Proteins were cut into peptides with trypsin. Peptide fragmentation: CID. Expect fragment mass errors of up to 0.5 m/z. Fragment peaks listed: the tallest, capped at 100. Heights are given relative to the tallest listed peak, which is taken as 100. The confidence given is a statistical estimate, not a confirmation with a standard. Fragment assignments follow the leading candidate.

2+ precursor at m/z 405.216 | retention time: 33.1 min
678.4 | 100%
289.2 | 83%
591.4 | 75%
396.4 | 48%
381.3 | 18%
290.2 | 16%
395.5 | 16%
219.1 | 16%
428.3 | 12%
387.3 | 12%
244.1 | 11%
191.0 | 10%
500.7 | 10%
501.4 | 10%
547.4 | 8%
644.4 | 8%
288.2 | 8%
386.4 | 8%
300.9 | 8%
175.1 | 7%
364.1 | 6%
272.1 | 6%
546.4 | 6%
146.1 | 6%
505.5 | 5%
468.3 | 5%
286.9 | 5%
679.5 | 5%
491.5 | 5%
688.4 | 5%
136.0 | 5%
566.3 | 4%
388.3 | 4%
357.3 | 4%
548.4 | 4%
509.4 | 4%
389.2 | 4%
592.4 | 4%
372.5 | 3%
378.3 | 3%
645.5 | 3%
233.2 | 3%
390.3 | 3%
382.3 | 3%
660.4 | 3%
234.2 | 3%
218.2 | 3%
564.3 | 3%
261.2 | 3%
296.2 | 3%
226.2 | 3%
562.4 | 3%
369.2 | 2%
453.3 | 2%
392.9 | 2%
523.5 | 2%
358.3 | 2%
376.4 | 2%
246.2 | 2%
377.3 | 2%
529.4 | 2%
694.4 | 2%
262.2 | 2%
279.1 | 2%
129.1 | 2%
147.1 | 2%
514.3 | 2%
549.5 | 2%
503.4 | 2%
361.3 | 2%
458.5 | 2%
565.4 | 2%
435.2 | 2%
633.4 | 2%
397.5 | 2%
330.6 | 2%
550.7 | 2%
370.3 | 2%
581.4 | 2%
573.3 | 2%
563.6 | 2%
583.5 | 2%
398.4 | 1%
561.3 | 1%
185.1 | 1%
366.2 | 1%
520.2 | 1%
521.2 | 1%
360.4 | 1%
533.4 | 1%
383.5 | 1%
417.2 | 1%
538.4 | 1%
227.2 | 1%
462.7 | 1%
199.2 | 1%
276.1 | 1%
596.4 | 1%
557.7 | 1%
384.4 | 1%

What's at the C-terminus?
That is lysine (K).

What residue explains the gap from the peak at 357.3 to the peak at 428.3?
Observed 71.0, residue mass 71.0, matched to alanine (A).

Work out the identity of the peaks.
678.4 y6
591.4 y5
396.4 p-H2O^2
219.1 b2
428.3 y4
244.1 y2
191.0 a2
364.1 b3-H2O
679.5 y6 iso1
136.0 imm Y
566.3 b5
357.3 y3
592.4 y5 iso1
660.4 y6-H2O
226.2 y2-H2O
453.3 b4

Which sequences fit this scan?
1. MSYALPK (99%)